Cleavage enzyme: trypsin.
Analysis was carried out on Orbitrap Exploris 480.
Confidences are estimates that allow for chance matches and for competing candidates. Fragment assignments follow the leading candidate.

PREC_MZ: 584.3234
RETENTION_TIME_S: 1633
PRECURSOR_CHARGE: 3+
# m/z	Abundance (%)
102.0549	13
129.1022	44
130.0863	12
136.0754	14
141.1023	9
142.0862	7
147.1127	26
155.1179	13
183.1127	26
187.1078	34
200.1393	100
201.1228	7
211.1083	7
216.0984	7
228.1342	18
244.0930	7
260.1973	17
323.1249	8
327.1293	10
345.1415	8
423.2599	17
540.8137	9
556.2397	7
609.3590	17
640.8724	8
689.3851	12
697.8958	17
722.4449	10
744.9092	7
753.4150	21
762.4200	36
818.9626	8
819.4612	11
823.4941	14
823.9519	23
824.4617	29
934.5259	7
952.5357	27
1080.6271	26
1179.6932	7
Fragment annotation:
imm(E) 102.0549
y1-H2O 129.1022
y1-NH3 130.0863
imm(Y) 136.0754
y1 147.1127
internal TV-H2O 183.1127
a2 200.1393
internal TV 201.1228
b2-NH3 211.1083
internal NT 216.0984
b2 228.1342
internal EN 244.0930
y2 260.1973
internal ENT-H2O 327.1293
internal ENT 345.1415
y3 423.2599
y8++ 540.8137
y4 609.3590
y10++ 640.8724
y11-NH3++ 689.3851
y11++ 697.8958
y5 722.4449
y12-H2O++ 753.4150
y12++ 762.4200
y13++ 818.9626
y13++ isotope 819.4612
y6 823.4941
y7-H2O 934.5259
y7 952.5357
y8 1080.6271
y9 1179.6932
Assignment: NLENTVKETIK(+58.01)YLK
Confidence: 75%